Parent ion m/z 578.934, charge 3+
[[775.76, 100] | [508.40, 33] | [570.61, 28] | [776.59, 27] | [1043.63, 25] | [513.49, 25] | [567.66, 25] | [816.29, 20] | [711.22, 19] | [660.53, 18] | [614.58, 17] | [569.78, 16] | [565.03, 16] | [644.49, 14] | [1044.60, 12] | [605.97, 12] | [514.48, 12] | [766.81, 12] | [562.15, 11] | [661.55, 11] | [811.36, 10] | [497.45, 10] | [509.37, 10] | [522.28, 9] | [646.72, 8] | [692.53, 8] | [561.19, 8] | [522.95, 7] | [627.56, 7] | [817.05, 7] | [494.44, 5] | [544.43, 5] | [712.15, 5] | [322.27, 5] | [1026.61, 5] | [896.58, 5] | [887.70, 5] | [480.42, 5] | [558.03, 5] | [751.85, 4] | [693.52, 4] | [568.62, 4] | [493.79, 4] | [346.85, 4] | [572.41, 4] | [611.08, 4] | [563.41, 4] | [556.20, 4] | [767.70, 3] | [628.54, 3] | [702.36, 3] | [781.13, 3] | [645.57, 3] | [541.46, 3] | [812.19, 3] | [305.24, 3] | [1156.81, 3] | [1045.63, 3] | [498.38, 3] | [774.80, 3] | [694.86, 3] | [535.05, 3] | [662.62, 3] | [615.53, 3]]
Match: NAEEAHEDFIAWFR
Probability correct: 0.99
Mods: none | Elemental formula: C79H107N21O24 | Calculated mass: 1733.7798 Da | Explained intensity: 47% | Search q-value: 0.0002 | Measured neutral mass: 1733.780 Da | Order not fixed by the main ion series: E4-A5, H6-F9, I10-A11, F13-R14
Fragment assignments:
322.27  y2
508.40  y3
509.37  y3 iso1
513.49  b9-18^2
522.28  b9^2
562.15  y4-17
569.78  b10-18^2
611.08  y9^2
614.58  b11^2
692.53  y5
693.52  y5 iso1
711.22  y11^2
775.76  y12^2
811.36  y13^2
1043.63  b9
1044.60  b9 iso1

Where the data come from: The sample material stems from Selaginella moellendorffii. Sample details: run type: fraction series; material: green tissue; extract: native protein extract, size exclusion chromatography; fraction: SEC fraction 06. Cleavage enzyme: trypsin. The data come from Orbitrap Fusion Lumos. The fragment scans are low resolution (about ±0.5 m/z).